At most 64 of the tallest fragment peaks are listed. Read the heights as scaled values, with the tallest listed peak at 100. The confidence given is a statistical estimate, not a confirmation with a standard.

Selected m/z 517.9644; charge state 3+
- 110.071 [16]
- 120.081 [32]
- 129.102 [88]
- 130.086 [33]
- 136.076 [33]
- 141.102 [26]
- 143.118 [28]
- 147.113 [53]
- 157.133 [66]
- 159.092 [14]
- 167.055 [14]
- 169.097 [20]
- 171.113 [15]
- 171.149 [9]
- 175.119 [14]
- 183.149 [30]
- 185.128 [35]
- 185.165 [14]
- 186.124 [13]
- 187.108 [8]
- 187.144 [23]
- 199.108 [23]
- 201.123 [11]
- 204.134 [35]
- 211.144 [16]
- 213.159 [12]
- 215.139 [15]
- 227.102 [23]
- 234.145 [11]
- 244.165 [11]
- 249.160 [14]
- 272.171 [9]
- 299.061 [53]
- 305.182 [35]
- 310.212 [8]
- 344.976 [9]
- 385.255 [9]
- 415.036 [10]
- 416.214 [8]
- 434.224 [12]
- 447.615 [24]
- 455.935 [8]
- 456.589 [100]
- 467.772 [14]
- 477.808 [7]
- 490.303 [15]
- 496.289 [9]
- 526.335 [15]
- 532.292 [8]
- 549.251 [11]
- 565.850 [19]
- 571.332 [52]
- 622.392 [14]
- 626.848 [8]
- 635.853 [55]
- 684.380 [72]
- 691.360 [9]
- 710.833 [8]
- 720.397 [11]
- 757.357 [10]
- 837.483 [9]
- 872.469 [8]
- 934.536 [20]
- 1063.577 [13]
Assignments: y1-18 (129.102), y1-17 (130.086), y1 (147.113), a2 (157.133), b2 (185.128), y2-18 (186.124), y2-17 (187.108), y2 (204.134), y3 (305.182), y4-18 (416.214), y4 (434.224), y12^3+ (456.589), int PQ(+0.98)IR (496.289), y5 (549.251), y10^2+ (571.332), y11-18^2+ (626.848), y11^2+ (635.853), y12^2+ (684.380), y8 (872.469)
Best candidate: LAPQ(+0.98)IRPLLDETGK, 0.99
Modified residues: deamidation on Q4 | Precursor error: +2.9 ppm | Share of listed intensity explained: 49% | Bonds covered: 9 of 13 | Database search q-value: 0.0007 | Protein: Probable D-serine dehydratase (dsdA, B5Y6G7) | Protein positions: 244-257

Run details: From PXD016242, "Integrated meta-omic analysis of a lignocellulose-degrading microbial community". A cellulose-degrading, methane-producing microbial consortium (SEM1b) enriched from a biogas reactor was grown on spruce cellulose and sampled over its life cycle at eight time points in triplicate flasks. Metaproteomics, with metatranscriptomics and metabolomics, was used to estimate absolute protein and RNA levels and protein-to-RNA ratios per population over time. Recorded for this sample: organism: SEM1b microbial consortium (Ruminiclostridium thermocellum, Coprothermobacter proteolyticus, Methanothermobacter thermautotrophicus and others); material: cells from culture; medium: spruce cellulose medium; time: 23 h. Proteins were digested with trypsin. The instrument was Q Exactive, and the fragmentation method was HCD.